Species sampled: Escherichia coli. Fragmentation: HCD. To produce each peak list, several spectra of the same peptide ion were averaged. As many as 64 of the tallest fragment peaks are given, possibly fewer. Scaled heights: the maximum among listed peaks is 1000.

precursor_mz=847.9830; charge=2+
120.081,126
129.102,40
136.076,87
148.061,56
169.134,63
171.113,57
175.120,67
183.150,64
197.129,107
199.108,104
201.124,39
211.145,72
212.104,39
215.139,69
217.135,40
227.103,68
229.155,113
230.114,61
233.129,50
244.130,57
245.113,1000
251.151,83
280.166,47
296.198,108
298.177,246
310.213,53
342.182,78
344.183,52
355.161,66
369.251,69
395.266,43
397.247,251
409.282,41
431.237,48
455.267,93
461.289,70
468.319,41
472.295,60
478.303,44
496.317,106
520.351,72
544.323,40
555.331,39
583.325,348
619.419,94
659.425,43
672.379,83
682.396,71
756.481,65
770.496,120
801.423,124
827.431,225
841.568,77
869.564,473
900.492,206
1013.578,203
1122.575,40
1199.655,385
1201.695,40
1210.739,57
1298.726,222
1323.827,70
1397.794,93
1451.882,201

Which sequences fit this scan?
TPVVVWLVEQLQQR, probability 99%

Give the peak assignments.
[(175.120, "y1"), (431.237, "y3"), (544.323, "y4"), (672.379, "y5"), (801.423, "y6"), (900.492, "y7"), (1013.578, "y8"), (1199.655, "y9"), (1298.726, "y10"), (1397.794, "y11"), (199.108, "b2"), (298.177, "b3"), (397.247, "b4"), (496.317, "b5"), (682.396, "b6"), (280.166, "b3-H2O"), (478.303, "b5-H2O"), (171.113, "a2"), (369.251, "a4"), (468.319, "a5"), (296.198, "int(PVV)"), (395.266, "int(PVVV)")]

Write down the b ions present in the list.
b2, b3, b4, b5 and b6.

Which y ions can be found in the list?
y1, y3, y4, y5, y6, y7, y8, y9, y10 and y11.

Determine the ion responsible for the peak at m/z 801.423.
m/z 801.423 is identified as y6, representing the last 6 residues (EQLQQR), charge 1+.

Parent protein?
Tetraacyldisaccharide 4'-kinase (lpxK, P27300), residues 62 to 75.